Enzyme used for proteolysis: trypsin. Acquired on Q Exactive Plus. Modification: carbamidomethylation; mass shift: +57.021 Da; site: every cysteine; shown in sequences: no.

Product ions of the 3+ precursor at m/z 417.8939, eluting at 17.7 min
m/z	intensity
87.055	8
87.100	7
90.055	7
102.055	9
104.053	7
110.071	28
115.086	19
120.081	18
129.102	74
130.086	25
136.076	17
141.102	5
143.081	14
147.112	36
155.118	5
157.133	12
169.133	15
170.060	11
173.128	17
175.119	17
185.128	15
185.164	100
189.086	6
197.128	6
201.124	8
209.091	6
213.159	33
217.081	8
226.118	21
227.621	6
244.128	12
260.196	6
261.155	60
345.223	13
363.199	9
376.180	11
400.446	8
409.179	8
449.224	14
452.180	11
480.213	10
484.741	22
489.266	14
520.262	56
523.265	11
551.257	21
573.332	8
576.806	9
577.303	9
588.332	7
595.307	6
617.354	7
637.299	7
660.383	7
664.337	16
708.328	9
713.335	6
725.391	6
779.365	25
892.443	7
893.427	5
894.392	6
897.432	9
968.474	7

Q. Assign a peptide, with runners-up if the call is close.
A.
* VLAAGDHVIN[Deamidated]NK - highly likely, 95%

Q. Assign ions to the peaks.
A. 87.055 imm. N, 110.071 imm. H, 115.086 internal-AA-CO, 129.102 y1-H2O, 130.086 y1-NH3, 143.081 internal-AA, 147.112 y1, 157.133 internal-LA-CO, 185.128 internal-LA, 185.164 a2, 213.159 b2, 244.128 y2-NH3, 261.155 y2, 363.199 y6 2+, 376.180 y3, 409.179 internal-GDHV, 449.224 y8 2+, 484.741 y9 2+, 489.266 y4, 520.262 y10 2+, 576.806 y11 2+, 577.303 y11 2+ 13C, 588.332 y5, 664.337 b7, 725.391 y6, 897.432 y8, 968.474 y9